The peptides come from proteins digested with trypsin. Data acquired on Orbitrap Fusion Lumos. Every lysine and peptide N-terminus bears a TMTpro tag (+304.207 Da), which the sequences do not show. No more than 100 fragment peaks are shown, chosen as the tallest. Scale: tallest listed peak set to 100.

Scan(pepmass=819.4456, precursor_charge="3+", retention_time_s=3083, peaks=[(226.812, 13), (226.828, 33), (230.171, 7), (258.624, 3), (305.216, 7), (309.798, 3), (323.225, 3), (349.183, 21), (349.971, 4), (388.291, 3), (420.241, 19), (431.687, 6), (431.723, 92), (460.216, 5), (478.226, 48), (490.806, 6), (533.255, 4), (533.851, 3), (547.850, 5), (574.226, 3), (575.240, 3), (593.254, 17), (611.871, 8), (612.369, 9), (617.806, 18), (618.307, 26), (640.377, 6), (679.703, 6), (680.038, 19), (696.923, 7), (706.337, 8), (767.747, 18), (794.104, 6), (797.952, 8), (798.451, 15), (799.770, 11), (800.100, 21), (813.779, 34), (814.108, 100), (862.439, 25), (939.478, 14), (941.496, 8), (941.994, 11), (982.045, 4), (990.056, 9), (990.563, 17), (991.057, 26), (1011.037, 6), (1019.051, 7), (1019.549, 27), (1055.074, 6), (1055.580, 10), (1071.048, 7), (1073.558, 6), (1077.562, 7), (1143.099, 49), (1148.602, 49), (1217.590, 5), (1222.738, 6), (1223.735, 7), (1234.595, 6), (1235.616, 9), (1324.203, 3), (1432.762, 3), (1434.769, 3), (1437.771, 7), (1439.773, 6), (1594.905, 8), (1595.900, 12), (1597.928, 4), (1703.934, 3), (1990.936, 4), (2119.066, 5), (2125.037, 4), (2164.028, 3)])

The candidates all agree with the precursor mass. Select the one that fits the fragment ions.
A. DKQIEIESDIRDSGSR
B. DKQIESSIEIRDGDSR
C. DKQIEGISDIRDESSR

C fits best. Per candidate, the matched b and y ions number 7 for A, 7 for B and 17 for C.

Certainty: 99%
Peaks accounted for: 305.216 = cleaved tag, 349.183 = y3, 420.241 = b1, 431.723 = y7(2+), 460.216 = y4-H2O, 478.226 = y4, 490.806 = b3(2+), 575.240 = y5-H2O, 593.254 = y5, 611.871 = b5(2+), 612.369 = b5(2+) M+1, 617.806 = y11(2+), 618.307 = y11(2+) M+1, 640.377 = b6(2+), 679.703 = y15(3+), 696.923 = b7(2+), 797.952 = b9(2+), 798.451 = b9(2+) M+1, 813.779 = p-NH3(3+), 862.439 = y7, 990.056 = b12(2+), 990.563 = b12(2+) M+1, 991.057 = b12(2+) M+2, 1019.051 = y15(2+), 1217.590 = y11-NH3, 1222.738 = b5, 1223.735 = b5 M+1, 1234.595 = y11, 1594.905 = b9, 1595.900 = b9 M+1